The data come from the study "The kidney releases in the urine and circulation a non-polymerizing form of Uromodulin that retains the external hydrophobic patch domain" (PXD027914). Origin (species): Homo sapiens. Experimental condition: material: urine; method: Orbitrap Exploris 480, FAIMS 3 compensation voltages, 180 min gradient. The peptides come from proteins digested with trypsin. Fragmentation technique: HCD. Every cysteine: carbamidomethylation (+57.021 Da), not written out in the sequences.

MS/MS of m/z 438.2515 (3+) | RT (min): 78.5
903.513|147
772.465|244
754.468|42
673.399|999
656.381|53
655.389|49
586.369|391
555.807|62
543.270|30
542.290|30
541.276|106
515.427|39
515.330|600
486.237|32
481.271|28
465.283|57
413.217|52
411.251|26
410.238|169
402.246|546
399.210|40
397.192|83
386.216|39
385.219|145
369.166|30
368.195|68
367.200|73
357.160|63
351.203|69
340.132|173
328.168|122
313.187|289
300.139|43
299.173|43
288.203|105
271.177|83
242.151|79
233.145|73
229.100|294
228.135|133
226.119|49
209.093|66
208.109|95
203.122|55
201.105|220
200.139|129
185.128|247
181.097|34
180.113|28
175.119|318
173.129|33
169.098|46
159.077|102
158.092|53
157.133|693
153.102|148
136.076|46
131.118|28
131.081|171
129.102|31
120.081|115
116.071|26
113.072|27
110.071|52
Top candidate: ALQPMVSALNIR
Reliability: 99%
Mods: none | Calculated monoisotopic mass: 1311.7333 Da | Share of listed intensity explained: 78% | Bond coverage: 10 of 11 | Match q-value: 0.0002 | Precursor neutral mass: 1311.733 Da | Residues whose order the peaks leave open: A1-L2
Interpreted peaks:
* 175.119 = y1
* 288.203 = y2
* 402.246 = y3
* 515.330 = y4
* 586.369 = y5
* 673.399 = y6
* 772.465 = y7
* 903.513 = y8
* 185.128 = b2
* 313.187 = b3
* 410.238 = b4
* 541.276 = b5
* 158.092 = y1-NH3
* 271.177 = y2-NH3
* 385.219 = y3-NH3
* 655.389 = y6-H2O
* 555.807 = y10-H2O++
* 157.133 = a2
* 131.081 = internal SA-CO
* 159.077 = internal SA
* 200.139 = internal LN-CO
* 201.105 = internal PM-CO
* 226.119 = internal QP
* 228.135 = internal LN
* 229.100 = internal PM
* 242.151 = internal LQ
* 299.173 = internal ALN
* 328.168 = internal PMV
* 357.160 = internal QPM
* 486.237 = internal PMVSA